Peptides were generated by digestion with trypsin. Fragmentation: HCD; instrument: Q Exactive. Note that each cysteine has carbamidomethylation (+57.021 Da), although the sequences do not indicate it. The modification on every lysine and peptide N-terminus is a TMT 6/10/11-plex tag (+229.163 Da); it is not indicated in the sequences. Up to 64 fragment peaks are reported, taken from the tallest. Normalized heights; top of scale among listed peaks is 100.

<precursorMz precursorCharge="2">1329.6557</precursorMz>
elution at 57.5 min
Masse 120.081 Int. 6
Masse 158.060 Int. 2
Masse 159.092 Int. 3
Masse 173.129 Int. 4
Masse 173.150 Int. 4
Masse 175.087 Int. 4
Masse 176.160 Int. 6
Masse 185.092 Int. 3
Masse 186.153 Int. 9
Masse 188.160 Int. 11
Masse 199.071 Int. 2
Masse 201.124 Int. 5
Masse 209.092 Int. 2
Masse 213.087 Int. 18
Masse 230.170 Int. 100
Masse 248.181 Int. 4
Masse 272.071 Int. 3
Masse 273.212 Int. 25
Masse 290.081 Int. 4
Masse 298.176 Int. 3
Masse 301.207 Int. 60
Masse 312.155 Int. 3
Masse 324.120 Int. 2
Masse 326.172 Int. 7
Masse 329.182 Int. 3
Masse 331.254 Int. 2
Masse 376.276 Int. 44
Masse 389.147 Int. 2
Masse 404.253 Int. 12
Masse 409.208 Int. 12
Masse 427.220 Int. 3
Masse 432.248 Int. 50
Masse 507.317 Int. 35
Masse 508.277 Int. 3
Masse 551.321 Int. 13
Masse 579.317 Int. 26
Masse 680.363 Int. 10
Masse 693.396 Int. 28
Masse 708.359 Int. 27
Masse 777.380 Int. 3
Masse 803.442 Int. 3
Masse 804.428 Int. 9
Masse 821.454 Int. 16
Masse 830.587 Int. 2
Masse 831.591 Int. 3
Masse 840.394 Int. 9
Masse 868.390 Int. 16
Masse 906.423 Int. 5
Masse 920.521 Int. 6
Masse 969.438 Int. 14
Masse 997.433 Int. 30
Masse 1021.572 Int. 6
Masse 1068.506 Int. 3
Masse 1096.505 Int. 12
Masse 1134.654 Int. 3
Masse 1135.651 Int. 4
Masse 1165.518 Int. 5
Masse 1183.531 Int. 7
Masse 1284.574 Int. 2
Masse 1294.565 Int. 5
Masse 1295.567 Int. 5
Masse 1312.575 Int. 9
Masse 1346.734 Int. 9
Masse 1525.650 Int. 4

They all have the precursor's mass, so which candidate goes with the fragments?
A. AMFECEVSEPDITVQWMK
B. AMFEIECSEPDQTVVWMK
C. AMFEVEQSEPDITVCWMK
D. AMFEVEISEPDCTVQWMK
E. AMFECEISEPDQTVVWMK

A
Count the b and y ions that match: 17 for A, 8 for B, 7 for C, 10 for D and 9 for E.

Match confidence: 0.99
Annotated peaks: 376.276: y1, 507.317: y2, 693.396: y3, 821.454: y4, 920.521: y5, 1021.572: y6, 1134.654: y7, 1346.734: y9, 301.207: b1, 432.248: b2, 579.317: b3, 708.359: b4, 868.390: b5, 997.433: b6, 1096.505: b7, 1183.531: b8, 1312.575: b9, 803.442: y4-H2O, 804.428: y4-NH3, 1165.518: b8-H2O, 1294.565: b9-H2O, 273.212: a1, 404.253: a2, 551.321: a3, 680.363: a4, 840.394: a5, 969.438: a6, 1068.506: a7, 1284.574: a9, 173.129: int. TV-CO, 185.092: int. PD-CO, 201.124: int. TV, 213.087: int. PD, 272.071: int. EC-H2O, 290.081: int. EC, 326.172: int. PDI, 329.182: int. TVQ, 389.147: int. CEV, 427.220: int. PDIT, 120.081: imm. F, 159.092: imm. W, 230.170: tag ion, 1135.651: y7 iso1, 1295.567: b9-H2O iso1